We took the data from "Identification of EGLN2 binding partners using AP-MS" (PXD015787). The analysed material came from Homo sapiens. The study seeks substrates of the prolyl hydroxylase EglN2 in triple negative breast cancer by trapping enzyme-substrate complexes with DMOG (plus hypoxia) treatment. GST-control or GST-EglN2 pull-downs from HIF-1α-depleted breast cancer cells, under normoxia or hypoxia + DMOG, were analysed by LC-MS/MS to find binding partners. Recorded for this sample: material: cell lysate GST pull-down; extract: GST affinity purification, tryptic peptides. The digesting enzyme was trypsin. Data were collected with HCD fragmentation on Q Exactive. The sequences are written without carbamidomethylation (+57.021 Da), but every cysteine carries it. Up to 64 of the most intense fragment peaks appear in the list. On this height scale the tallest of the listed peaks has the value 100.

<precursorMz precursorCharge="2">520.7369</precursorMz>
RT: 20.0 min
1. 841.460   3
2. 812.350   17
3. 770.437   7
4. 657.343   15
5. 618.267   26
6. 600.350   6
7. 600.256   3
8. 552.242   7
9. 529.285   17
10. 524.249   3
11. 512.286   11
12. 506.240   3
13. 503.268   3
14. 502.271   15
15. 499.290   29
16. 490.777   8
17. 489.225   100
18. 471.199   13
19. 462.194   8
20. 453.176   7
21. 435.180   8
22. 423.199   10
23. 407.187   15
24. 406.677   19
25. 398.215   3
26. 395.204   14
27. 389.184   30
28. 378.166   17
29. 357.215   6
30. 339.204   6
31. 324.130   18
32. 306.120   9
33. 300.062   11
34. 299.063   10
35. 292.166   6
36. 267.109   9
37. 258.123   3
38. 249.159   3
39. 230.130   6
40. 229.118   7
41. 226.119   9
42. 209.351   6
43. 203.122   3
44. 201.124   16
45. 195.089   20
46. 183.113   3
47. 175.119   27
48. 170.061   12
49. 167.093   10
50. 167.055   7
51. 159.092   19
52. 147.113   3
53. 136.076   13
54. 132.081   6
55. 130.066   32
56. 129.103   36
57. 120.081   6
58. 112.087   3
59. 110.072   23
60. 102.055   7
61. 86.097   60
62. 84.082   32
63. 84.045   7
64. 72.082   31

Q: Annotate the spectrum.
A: 489.225 y(4); 72.082 immonium V; 175.119 y(1); 618.267 y(5); 110.072 immonium H; 406.677 y(7) 2+; 324.130 internal EGH; 378.166 y(6) 2+; 812.350 y(7); 201.124 a(2); 395.204 a(4); 471.199 y(8) 2+; 423.199 b(4); 306.120 internal EGH-H2O; 462.194 y(8)-H2O 2+; 453.176 internal EGHE; 552.242 b(5); 102.055 immonium E; 229.118 b(2); 84.045 immonium E-H2O; 600.256 y(5)-H2O; 112.087 immonium R-NH3; 524.249 a(5)

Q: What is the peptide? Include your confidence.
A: {"VEGHEPGCR": 0.90}

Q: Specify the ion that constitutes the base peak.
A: m/z 489.225 corresponds to y(4), i.e. the last 4 residues (PGCR), charge 1+.

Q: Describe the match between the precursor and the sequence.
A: theoretical_mz=520.7325; error=+8.4 ppm.

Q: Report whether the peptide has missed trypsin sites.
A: No missed sites.

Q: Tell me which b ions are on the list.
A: b2, b4 and b5.